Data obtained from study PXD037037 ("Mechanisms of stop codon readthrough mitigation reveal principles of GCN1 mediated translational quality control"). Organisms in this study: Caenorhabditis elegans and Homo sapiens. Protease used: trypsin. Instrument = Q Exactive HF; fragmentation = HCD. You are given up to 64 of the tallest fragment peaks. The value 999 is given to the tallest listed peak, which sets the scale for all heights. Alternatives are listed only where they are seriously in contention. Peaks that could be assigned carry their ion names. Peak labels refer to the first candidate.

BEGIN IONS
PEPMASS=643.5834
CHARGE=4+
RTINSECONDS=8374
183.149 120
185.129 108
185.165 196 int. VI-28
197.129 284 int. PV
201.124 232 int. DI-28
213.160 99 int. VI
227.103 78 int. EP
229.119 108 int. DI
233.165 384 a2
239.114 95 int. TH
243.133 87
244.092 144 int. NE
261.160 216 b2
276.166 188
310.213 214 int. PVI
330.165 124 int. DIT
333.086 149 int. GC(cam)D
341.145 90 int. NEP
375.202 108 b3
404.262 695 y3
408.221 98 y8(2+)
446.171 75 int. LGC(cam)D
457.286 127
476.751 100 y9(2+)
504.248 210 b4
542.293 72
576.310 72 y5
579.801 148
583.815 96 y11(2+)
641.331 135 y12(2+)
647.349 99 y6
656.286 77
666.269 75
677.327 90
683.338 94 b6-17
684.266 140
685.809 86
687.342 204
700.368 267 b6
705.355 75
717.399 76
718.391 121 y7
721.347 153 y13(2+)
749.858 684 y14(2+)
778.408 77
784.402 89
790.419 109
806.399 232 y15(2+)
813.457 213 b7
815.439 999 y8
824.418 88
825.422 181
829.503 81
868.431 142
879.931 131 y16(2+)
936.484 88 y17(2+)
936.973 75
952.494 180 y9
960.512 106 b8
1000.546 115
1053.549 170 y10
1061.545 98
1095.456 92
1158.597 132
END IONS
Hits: {"IFNEPVIFLGC(cam)DITHPAAGDTRK": "99%"}
PTMs: carbamidomethylation on C11
Molecular formula: C115H179N31O34S
Precursor error: +3.6 ppm
Share of listed intensity explained: 72%
Bond coverage: 17 of 22